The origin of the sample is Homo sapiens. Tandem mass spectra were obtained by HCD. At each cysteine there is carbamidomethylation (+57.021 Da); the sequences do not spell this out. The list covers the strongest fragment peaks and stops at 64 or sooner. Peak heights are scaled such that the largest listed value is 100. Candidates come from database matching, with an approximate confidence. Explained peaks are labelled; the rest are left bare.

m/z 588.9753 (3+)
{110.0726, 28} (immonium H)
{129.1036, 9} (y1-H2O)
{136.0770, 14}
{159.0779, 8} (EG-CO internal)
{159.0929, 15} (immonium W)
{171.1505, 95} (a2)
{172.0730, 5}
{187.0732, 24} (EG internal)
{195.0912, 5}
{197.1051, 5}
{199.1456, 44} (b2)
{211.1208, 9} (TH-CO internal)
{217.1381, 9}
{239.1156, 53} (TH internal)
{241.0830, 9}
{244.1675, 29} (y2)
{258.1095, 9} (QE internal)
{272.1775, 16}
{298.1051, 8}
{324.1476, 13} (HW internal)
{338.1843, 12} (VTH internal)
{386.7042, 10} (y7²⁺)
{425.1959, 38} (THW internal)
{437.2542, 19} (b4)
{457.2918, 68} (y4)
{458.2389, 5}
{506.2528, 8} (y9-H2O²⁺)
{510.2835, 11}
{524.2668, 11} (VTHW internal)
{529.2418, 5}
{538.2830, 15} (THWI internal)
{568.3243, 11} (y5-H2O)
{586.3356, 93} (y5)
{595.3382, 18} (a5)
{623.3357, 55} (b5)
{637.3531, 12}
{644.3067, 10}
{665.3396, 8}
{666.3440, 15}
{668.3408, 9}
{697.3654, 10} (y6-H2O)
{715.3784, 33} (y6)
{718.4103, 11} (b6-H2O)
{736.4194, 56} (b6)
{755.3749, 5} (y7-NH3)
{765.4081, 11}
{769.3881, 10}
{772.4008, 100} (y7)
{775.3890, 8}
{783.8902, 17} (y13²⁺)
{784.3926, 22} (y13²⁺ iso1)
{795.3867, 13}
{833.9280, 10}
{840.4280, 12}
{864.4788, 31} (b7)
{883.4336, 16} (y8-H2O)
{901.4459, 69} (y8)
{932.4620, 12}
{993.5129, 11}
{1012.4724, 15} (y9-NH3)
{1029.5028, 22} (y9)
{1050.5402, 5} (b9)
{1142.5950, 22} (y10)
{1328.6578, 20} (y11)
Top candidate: VVTHWIQEGEEGRPK
Match probability: 99%
Could also be: none
Mods: none
Calculated monoisotopic mass: 1763.8955 Da
Precursor mass error: +4.9 ppm
Matched intensity: 83%
Protein match: Urokinase plasminogen activator surface receptor (PLAUR, Q03405)
Residues: 147-161
Protein's organism: Homo sapiens
Neutral mass: 1763.904 Da
Order not fixed by the main ion series: T3-H4, G12-R13, P14-K15